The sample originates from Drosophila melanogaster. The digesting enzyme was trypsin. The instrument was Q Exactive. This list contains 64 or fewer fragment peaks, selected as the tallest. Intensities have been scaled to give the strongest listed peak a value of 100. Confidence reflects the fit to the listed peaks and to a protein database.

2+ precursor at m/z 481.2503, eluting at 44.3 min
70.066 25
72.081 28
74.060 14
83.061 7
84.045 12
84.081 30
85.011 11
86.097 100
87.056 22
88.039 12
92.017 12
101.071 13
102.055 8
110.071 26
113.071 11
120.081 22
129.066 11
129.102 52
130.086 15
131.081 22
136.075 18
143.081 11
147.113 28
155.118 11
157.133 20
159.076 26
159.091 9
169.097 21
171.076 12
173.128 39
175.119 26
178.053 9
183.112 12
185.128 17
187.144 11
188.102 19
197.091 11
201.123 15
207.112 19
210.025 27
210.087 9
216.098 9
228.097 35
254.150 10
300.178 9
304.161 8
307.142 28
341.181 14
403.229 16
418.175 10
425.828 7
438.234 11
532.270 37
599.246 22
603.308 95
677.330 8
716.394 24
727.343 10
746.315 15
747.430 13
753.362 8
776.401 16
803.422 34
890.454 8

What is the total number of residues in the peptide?
Peptide length = 9 residues.

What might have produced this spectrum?
ASSLAEVER
Reliability: very high
Alternative assignments: none in contention

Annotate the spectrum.
72.08	imm. V
84.05	imm. E-H2O
86.10	imm. L/I
102.06	imm. E
131.08	a2
159.08	b2
175.12	y1
228.10	b3-H2O
304.16	y2
341.18	b4-H2O
403.23	y3
532.27	y4
603.31	y5
716.39	y6
803.42	y7
890.45	y8

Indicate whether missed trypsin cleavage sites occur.
Zero.